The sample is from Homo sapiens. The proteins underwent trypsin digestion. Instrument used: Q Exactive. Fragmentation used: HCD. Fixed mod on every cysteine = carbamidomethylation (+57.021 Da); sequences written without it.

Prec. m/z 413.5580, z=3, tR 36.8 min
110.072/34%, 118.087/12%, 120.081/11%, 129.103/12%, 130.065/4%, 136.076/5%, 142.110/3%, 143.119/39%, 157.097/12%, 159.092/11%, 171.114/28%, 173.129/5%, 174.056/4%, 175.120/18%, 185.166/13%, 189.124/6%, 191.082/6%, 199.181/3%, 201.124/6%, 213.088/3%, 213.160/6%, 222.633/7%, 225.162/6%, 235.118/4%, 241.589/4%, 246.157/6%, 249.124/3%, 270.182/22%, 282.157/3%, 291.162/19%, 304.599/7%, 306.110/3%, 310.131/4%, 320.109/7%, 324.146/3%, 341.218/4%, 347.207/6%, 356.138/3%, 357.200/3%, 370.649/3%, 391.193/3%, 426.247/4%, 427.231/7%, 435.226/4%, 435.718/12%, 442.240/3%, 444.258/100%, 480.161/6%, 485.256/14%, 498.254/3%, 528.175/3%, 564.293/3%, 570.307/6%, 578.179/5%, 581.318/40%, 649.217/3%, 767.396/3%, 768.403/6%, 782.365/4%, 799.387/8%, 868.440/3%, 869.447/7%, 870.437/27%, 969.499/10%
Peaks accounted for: 175.120: y1 +R, 246.157: y2 +A, 347.207: y3 +T, 444.258: y4 +P, 222.633: y4^2, 581.318: y5 +H, 291.162: y5^2, 799.387: y6 +W[Dioxidation], 870.437: y7 +A, 435.718: y7^2, 969.499: y8 +V, 485.256: y8^2, 570.307: y10^2 +GI, 157.097: b2 +VG, 270.182: b3 +I, 426.247: y4-18, 427.231: y4-17, 564.293: y5-17, 282.157: y5-18^2, 782.365: y6-17, 391.193: y6-18^2, 129.103: a2, 143.119: internal-GI-28, 171.114: internal-GI, 185.166: internal-IV-28, 213.160: internal-IV, 235.118: internal-HP, 341.218: internal-GIVA, 356.138: internal-W[Dioxidation]H, 110.072: imm. H, 159.092: imm. W
Assignment: VGIVAW[Dioxidation]HPTAR
Estimated probability: 90%
PTMs: dioxidation on W6
Molecular formula: C56H87N17O15
Calculated monoisotopic mass: 1237.6568 Da
Matched intensity: 75%
Cleavages seen: 10 of 10
Protein: Coronin-1C (CORO1C, Q9ULV4)
Location: 133-143
Taxon: Homo sapiens
Precursor neutral mass: 1237.652 Da